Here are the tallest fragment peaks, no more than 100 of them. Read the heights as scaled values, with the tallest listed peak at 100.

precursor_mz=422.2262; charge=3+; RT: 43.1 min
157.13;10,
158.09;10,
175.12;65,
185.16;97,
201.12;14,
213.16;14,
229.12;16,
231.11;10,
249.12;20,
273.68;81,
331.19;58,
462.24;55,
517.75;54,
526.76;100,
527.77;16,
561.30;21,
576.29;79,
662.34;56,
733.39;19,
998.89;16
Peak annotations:
y1-NH3	158.09
y1	175.12
a2	185.16
int VE-CO	201.12
b2	213.16
int VE	229.12
y4²⁺	273.68
y5²⁺	331.19
y7²⁺	462.24
y8-H2O²⁺	517.75
y8²⁺	526.76
y9²⁺	576.29
Call: IVEFDDKSRR
Confidence in the match: good, 85%
Other candidates: other, speculative, 15%
Modifications: none | Calculated monoisotopic mass: 1263.6571 Da | Share of listed intensity explained: 79% | Observed mass: 1263.657 Da | Residues whose order the peaks leave open: F4-D5, K7-R9

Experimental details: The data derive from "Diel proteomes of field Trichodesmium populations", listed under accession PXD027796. Sample details: organism: Trichodesmium; material: colonies of mixed morphology; setting: open ocean surface, subtropical Atlantic; extract: SDS protein extract, tryptic digest. The digesting enzyme was trypsin. Mass spectrometer: Q Exactive HF.